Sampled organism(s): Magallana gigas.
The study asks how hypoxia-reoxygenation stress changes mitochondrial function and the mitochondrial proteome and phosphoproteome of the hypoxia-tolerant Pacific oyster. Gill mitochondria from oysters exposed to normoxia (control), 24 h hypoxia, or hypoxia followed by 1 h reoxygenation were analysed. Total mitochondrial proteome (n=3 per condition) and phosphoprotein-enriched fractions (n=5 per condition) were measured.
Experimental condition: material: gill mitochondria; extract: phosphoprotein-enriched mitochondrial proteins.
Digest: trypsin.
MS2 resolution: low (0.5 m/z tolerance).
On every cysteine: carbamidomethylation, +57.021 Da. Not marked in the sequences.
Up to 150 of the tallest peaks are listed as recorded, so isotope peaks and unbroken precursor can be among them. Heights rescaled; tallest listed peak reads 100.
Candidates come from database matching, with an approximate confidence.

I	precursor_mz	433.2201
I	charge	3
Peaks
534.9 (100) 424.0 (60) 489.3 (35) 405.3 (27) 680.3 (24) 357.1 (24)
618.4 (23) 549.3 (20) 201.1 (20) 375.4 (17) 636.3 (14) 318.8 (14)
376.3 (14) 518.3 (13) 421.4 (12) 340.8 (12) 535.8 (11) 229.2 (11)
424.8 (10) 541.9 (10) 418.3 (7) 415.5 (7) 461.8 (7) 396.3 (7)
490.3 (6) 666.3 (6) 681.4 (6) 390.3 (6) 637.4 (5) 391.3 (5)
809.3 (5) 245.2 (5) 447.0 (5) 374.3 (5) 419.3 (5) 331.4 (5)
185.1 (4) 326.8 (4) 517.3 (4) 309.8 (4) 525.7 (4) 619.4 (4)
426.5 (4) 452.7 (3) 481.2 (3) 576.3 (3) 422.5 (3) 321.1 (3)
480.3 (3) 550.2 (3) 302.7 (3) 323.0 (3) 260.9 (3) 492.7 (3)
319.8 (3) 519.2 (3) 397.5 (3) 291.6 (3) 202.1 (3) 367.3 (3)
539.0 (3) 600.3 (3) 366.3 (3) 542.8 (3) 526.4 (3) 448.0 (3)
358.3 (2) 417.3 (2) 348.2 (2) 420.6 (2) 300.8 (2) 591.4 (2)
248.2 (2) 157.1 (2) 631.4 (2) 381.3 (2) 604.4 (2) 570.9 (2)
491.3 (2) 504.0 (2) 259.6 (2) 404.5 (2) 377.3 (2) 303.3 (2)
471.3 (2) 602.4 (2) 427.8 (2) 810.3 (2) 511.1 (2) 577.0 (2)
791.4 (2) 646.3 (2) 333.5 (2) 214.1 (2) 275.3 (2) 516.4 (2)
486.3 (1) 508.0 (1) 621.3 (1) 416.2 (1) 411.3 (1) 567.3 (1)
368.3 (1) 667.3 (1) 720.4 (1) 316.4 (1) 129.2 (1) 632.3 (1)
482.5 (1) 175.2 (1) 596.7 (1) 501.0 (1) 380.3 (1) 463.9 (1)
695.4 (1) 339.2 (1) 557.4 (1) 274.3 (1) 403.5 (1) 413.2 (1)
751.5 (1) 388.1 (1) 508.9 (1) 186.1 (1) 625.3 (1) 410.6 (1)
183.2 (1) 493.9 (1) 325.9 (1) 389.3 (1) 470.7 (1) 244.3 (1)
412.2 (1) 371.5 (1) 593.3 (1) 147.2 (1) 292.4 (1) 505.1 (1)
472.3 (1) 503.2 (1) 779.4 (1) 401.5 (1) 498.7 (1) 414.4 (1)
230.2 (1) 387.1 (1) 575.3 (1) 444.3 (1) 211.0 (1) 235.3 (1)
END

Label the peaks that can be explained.
| m/z | ion |
|---|---|
| 248.2 | y2 |
| 340.8 | b6(2+) |
| 375.4 | y6(2+) |
| 405.3 | b7(2+) |
| 424.0 | y7-18(2+) |
| 489.3 | y4 |
| 490.3 | y4 isotope |
| 549.3 | b5 |
| 550.2 | b5 isotope |
| 618.4 | y5 |
| 619.4 | y5 isotope |
| 680.3 | b6 |
| 681.4 | b6 isotope |
| 809.3 | b7 |
| 810.3 | b7 isotope |

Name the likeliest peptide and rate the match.
#1 KAAYDMEIQTK (confident, 99%)